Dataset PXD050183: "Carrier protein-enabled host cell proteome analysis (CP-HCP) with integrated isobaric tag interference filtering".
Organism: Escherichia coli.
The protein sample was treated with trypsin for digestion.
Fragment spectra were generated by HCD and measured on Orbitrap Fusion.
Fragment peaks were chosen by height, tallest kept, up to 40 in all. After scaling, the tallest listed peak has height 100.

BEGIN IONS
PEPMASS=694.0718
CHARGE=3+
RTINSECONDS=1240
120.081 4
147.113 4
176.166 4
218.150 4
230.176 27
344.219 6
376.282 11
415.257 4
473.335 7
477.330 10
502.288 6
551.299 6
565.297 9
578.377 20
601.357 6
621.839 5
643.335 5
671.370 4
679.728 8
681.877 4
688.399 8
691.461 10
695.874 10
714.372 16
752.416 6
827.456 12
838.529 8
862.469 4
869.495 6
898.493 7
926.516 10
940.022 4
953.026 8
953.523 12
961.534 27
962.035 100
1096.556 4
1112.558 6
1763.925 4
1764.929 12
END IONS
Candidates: {"[TMT6plex]-NASVNREELFITTK[TMT6plex]": "99%"}
Precursor mass error: +9.9 ppm | Intensity explained: 26% | Backbone bonds with an ion: 10 of 13 | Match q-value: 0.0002 | Species: Escherichia coli | Precursor neutral mass: 2079.194 Da
Fragment annotation:
  376.28 y(1)
  477.33 y(2)
  578.38 y(3)
  691.46 y(4)
  838.53 y(5)
  344.22 b(1)
  415.26 b(2)
  502.29 b(3)
  601.36 b(4)
  565.30 b(8)++
  621.84 b(9)++
  1112.56 b(8)-NH3
  688.40 precursor-NH3+++
  120.08 imm. F